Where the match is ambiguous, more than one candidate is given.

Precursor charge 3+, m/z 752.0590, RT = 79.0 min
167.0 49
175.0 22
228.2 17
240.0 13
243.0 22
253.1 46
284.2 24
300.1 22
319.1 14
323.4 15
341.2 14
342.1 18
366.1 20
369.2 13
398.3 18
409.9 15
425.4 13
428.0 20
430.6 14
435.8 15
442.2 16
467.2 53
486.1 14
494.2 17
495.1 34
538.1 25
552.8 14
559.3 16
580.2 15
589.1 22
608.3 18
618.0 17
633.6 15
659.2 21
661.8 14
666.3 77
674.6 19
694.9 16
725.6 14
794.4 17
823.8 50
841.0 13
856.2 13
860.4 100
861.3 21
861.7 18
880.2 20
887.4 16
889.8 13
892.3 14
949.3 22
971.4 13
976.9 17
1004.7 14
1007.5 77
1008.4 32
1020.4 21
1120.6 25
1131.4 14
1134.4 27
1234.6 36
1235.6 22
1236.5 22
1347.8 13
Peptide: LEDHLEGIINIFH(cam)QYSIR
Confidence: 0.75
Next best: none of these - 0.25
Observed mass: 2253.155 Da
Fragment assignments:
* 175.0 = y1
* 538.1 = y4
* 666.3 = y5
* 860.4 = y6
* 430.6 = y6(2+)
* 1007.5 = y7
* 1120.6 = y8
* 1234.6 = y9
* 618.0 = y9(2+)
* 1347.8 = y10
* 674.6 = y10(2+)
* 823.8 = y13(2+)
* 880.2 = y14(2+)
* 949.3 = y15(2+)
* 243.0 = b2
* 495.1 = b4
* 608.3 = b5
* 369.2 = b6(2+)
* 794.4 = b7
* 1020.4 = b9
* 1134.4 = b10
* 580.2 = a5
* 861.3 = y6 isotope
* 1008.4 = y7 isotope
* 1235.6 = y9 isotope

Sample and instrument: The peptides come from proteins digested with trypsin. MS2 fragmentation method: HCD. Fragment tolerance: 0.5 m/z.